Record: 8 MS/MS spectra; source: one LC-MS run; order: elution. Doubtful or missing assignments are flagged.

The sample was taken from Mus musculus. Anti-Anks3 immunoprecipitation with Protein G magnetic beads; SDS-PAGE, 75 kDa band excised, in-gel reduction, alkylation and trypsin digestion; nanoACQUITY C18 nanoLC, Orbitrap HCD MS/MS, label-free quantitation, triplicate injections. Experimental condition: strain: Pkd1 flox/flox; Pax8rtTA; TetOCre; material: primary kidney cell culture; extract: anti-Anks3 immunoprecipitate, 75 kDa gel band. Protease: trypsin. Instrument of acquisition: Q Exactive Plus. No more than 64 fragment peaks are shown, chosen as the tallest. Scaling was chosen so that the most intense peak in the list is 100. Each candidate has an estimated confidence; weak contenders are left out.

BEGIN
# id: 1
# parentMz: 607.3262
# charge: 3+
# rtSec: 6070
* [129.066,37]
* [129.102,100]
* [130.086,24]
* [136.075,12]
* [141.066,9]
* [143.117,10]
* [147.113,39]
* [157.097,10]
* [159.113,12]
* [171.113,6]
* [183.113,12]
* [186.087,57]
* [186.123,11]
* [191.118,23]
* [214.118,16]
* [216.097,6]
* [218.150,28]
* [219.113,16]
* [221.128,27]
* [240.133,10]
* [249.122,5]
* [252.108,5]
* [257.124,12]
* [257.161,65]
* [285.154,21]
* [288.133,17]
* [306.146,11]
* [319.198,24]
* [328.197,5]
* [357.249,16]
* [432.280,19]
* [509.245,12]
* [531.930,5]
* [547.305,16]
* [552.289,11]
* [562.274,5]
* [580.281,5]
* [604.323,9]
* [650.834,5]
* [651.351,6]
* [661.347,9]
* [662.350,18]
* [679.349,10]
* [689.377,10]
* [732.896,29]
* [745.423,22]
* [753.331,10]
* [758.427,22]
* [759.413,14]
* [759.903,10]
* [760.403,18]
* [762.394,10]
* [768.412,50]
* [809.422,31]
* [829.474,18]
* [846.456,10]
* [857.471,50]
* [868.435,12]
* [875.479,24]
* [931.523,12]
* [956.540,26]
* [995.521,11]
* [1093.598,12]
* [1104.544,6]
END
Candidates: not identified
Measured neutral mass: 1818.957 Da

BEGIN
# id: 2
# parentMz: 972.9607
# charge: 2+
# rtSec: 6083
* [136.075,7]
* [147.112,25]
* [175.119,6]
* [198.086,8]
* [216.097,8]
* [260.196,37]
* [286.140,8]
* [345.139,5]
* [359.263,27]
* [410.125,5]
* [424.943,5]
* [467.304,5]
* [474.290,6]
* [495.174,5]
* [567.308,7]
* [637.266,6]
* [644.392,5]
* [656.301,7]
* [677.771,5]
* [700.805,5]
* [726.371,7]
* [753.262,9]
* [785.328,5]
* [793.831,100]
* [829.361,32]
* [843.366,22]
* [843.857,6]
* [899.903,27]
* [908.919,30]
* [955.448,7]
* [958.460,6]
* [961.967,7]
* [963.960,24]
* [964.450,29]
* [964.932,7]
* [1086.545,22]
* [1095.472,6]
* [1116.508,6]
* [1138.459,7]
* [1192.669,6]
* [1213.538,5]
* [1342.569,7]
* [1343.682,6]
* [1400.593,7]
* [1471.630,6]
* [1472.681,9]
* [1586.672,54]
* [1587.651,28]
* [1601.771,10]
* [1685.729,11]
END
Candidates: {"GASQEEEKGAEYVADVLK and a sodium ion in place of a proton (+21.982 Da), position not fixed by the fragments": 0.90}
Measured neutral mass: 1943.907 Da
Fragment ions:
* 136.08 = Imm-Y
* 147.11 = y1
* 198.09 = b3-H2O
* 216.10 = b3
* 260.20 = y2
* 286.14 = VAD internal
* 345.14 = SQE internal
* 359.26 = y3
* 474.29 = y4
* 644.39 = y6
* 700.81 = b13^2
* 753.26 = b7
* 785.33 = b15-NH3^2
* 793.83 = b15^2
* 843.37 = b16^2
* 899.90 = b17^2
* 908.92 = y16^2
* 963.96 = prec-H2O^2
* 964.45 = prec-NH3^2
* 1138.46 = b11
* 1192.67 = y11
* 1343.68 = y12
* 1400.59 = b13
* 1471.63 = b14
* 1586.67 = b15
* 1601.77 = y14
* 1685.73 = b16

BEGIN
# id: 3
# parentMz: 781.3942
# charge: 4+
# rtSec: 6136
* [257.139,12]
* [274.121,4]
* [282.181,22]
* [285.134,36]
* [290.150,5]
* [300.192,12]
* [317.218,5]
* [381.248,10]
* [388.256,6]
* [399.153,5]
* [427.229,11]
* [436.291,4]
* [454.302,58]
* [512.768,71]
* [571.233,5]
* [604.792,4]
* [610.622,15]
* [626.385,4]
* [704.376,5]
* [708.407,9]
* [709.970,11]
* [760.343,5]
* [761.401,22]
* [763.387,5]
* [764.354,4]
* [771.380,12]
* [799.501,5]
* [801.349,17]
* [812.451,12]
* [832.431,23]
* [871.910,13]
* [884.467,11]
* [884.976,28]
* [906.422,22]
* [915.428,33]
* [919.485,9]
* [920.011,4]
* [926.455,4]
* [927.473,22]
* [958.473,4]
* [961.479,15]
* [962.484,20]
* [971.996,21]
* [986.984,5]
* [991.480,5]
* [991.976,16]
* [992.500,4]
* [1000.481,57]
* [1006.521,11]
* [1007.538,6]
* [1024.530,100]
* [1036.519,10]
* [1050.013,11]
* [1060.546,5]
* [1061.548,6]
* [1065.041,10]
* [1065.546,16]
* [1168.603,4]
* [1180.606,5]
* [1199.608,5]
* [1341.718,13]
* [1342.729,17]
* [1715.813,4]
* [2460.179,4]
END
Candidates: {"HFSVNTDYPRPVQSNSLGVPN[Deamidated]GETAPPLK": 0.90}
Precursor mass error: +0.3 ppm
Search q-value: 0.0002
Measured neutral mass: 3121.548 Da
Order not shown by the fragments: H1-F2, S3-D7, Y8-Q13, S14-N15, G22-E23, T24-A25, P26-K29
Fragment ions:
* 257.14 = a2
* 285.13 = b2
* 436.29 = y4-H2O
* 454.30 = y4
* 512.77 = y10^2
* 571.23 = PN[Deamidated]GETA internal
* 610.62 = b16^3
* 626.39 = y6
* 771.38 = b13^2
* 801.35 = b7
* 812.45 = y8
* 871.91 = b15^2
* 906.42 = b16-H2O^2
* 915.43 = b16^2
* 927.47 = y9
* 991.48 = b18-H2O^2
* 991.98 = b18-NH3^2
* 1000.48 = b18^2
* 1006.52 = y10-H2O
* 1024.53 = y10
* 1050.01 = b19^2
* 1180.61 = y12

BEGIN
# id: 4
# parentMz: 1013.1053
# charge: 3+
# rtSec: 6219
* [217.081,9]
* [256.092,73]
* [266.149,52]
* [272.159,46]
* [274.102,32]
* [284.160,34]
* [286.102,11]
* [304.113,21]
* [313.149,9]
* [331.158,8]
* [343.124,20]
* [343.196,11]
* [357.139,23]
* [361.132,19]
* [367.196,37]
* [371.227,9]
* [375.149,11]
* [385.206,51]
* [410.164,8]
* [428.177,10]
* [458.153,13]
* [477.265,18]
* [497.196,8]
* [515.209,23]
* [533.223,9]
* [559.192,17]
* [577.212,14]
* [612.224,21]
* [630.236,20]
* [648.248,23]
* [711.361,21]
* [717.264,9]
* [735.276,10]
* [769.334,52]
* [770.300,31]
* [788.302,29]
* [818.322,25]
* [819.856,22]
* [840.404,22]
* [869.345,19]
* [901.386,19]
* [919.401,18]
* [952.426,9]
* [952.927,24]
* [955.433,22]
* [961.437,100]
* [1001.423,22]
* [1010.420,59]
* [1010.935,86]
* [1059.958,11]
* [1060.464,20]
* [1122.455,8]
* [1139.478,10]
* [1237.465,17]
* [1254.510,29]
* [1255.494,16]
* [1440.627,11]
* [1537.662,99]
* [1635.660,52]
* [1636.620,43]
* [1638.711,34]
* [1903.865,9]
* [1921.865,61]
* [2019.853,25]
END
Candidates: {"DSASDTASAIVPSVTPSVDS[Phospho]DDESFSKDK": 0.95}
Precursor mass error: -1.0 ppm
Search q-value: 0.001
Measured neutral mass: 3036.294 Da
Order not shown by the fragments: D1-A3, D5-T6, A9-I10, P12-T15, P16-D19, S20-D21, S24-F25, S26-K29
Fragment ions:
* 217.08 = DT internal
* 256.09 = b3-H2O
* 266.15 = VPS-H2O internal
* 272.16 = SAI internal
* 274.10 = b3
* 284.16 = VPS internal
* 286.10 = SDT-H2O internal
* 304.11 = SDT internal
* 313.15 = SKD-H2O internal
* 331.16 = SKD internal
* 343.12 = b4-H2O
* 343.20 = ASAI internal
* 361.13 = b4
* 371.23 = SAIV internal
* 375.15 = ASDT internal
* 385.21 = PSVT internal
* 458.15 = b5-H2O
* 477.27 = y4
* 559.19 = b6-H2O
* 577.21 = b6
* 630.24 = b7-H2O
* 648.25 = b7
* 711.36 = y6
* 717.26 = b8-H2O
* 735.28 = b8
* 769.33 = y14-H3PO4^2
* 788.30 = b9-H2O
* 818.32 = y14^2
* 819.86 = y15-H3PO4^2
* 840.40 = y7
* 901.39 = b10-H2O
* 919.40 = b10
* 955.43 = y8
* 961.44 = y18-H3PO4^2
* 1001.42 = y18-H2O^2
* 1010.42 = y18^2
* 1059.96 = y19^2
* 1060.46 = y19^2 iso1
* 1139.48 = y10-H3PO4
* 1237.47 = y10
* 1254.51 = y11-H3PO4
* 1440.63 = y13-H3PO4
* 1537.66 = y14-H3PO4
* 1635.66 = y14
* 1638.71 = y15-H3PO4
* 1921.87 = y18-H3PO4
* 2019.85 = y18

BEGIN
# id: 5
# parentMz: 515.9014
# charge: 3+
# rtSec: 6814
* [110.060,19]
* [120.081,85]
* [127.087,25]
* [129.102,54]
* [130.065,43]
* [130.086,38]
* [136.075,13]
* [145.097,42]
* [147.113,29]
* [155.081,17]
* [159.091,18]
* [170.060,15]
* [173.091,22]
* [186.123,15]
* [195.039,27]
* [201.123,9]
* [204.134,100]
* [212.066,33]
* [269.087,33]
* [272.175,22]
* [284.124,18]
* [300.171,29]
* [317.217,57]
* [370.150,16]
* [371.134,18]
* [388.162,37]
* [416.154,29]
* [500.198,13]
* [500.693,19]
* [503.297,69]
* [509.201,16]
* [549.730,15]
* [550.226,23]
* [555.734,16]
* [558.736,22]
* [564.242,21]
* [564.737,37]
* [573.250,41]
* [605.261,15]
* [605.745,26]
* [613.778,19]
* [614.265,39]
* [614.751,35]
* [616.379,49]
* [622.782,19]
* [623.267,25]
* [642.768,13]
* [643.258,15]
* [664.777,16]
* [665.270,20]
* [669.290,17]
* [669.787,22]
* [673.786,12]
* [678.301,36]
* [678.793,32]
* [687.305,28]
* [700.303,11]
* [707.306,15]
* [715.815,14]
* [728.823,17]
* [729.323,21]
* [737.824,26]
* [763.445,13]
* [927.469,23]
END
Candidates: {"ATEVPLSWESFNK plus a calcium ion in place of two protons (+37.947 Da), site not determined": 0.40, "another sequence or form": 0.60}
Measured neutral mass: 1544.682 Da
Fragment ions:
* 120.08 = Imm-F
* 129.10 = y1-H2O
* 130.09 = y1-NH3
* 145.10 = a2
* 147.11 = y1
* 155.08 = b2-H2O
* 159.09 = Imm-W
* 173.09 = b2
* 284.12 = b3-H2O
* 416.15 = y6-NH3^2
* 564.24 = y9-H2O^2
* 564.74 = y9-NH3^2
* 573.25 = y9^2
* 613.78 = y10-H2O^2
* 614.27 = y10-NH3^2
* 622.78 = y10^2
* 678.30 = y11-H2O^2
* 678.79 = y11-NH3^2
* 687.31 = y11^2
* 728.82 = y12-H2O^2
* 729.32 = y12-H2O^2 iso1
* 737.82 = y12^2

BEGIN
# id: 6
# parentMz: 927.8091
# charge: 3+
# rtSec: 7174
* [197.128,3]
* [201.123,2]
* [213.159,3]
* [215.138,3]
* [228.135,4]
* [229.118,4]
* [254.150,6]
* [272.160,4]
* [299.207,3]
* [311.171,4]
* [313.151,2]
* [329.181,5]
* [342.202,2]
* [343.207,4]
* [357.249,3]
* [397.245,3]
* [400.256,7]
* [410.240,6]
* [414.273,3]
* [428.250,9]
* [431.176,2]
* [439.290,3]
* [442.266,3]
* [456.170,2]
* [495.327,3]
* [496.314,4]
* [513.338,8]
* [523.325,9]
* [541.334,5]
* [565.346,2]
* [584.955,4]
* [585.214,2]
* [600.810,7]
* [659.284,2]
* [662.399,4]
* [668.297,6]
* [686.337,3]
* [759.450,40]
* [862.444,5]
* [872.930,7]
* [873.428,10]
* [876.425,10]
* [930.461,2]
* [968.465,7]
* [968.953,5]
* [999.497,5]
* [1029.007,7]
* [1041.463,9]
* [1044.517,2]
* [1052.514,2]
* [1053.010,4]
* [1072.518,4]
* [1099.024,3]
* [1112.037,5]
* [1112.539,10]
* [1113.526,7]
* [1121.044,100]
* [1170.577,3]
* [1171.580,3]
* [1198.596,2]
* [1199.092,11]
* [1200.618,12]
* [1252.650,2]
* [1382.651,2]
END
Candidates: {"LTGLGVPSPTNPFGAGDQGRPTLNQMR": 0.90}
Precursor mass error: +1.0 ppm
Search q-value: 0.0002
Measured neutral mass: 2780.405 Da
Order not shown by the fragments: L1-T2, P9-N11, P12-D17, Q18-R27
Fragment ions:
* 197.13 = b2-H2O
* 215.14 = b2
* 228.14 = LN internal
* 254.15 = b3-H2O
* 272.16 = b3
* 311.17 = TLN-H2O internal
* 313.15 = PTN internal
* 329.18 = TLN internal
* 414.27 = a5
* 442.27 = b5
* 513.34 = a6
* 523.33 = b6-H2O
* 541.33 = b6
* 600.81 = y10^2
* 872.93 = y16^2
* 873.43 = y16^2 iso1
* 1029.01 = y19^2
* 1072.52 = y20^2
* 1112.04 = y21-H2O^2
* 1112.54 = y21-NH3^2
* 1121.04 = y21^2
* 1170.58 = y22^2
* 1199.09 = y23^2
* 1200.62 = y10

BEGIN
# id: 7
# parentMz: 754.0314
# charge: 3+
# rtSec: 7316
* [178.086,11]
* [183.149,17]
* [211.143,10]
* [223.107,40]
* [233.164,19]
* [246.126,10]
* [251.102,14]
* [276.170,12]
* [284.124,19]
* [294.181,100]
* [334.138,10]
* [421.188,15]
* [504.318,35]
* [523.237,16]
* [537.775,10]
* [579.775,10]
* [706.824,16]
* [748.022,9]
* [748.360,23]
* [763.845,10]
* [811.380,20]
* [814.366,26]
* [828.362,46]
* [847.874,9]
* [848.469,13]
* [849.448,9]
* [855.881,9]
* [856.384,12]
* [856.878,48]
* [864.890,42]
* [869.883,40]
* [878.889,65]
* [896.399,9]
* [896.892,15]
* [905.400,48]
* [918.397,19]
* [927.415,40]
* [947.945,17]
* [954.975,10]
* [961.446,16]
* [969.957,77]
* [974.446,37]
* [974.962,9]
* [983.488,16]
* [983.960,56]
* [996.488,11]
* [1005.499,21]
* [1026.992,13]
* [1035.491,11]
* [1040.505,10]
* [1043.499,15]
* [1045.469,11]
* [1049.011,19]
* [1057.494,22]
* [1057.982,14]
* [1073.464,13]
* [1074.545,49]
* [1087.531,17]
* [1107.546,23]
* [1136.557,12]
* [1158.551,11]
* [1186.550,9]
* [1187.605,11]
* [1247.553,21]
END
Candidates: unassigned
Measured neutral mass: 2259.072 Da

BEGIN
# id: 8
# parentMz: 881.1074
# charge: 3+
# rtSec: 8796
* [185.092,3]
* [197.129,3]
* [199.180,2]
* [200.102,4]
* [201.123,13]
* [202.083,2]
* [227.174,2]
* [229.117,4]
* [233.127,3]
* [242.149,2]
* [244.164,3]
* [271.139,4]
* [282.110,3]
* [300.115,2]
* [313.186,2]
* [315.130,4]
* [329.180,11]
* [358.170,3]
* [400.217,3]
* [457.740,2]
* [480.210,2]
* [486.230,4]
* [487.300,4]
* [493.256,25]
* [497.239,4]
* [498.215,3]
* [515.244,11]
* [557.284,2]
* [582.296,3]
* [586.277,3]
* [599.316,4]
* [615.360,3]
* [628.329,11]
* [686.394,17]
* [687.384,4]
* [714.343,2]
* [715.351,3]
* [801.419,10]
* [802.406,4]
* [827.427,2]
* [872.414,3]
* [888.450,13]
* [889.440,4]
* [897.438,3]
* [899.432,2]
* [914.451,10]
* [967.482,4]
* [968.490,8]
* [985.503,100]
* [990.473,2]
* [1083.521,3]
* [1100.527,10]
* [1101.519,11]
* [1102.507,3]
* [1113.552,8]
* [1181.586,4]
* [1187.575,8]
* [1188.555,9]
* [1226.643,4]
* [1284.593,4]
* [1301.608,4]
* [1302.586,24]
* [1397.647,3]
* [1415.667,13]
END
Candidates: {"SLQADISQAAQIIN[Deamidated]SDPSDAQQALR": 0.90}
Precursor mass error: +0.5 ppm
Measured neutral mass: 2640.300 Da
Order not shown by the fragments: S1-L2, Q8-A9, Q22-R25
Fragment ions:
* 185.09 = PS internal
* 199.18 = II-CO internal
* 200.10 = QA internal
* 201.12 = b2
* 227.17 = II internal
* 229.12 = DI internal
* 242.15 = LQ internal
* 271.14 = QAA internal
* 313.19 = LQA internal
* 315.13 = QAD internal
* 329.18 = b3
* 358.17 = SQAA internal
* 400.22 = b4
* 487.30 = y4
* 493.26 = y9^2
* 497.24 = b5-H2O
* 498.22 = b5-NH3
* 515.24 = b5
* 615.36 = y5
* 628.33 = b6
* 686.39 = y6
* 715.35 = b7
* 801.42 = y7
* 888.45 = y8
* 897.44 = b9-NH3
* 914.45 = b9
* 967.48 = b10-H2O
* 968.49 = y9-NH3
* 985.50 = b10
* 1083.52 = y10-NH3
* 1100.53 = y10
* 1113.55 = b11
* 1187.58 = y11
* 1226.64 = b12
* 1284.59 = y12-H2O
* 1302.59 = y12
* 1397.65 = y13-H2O
* 1415.67 = y13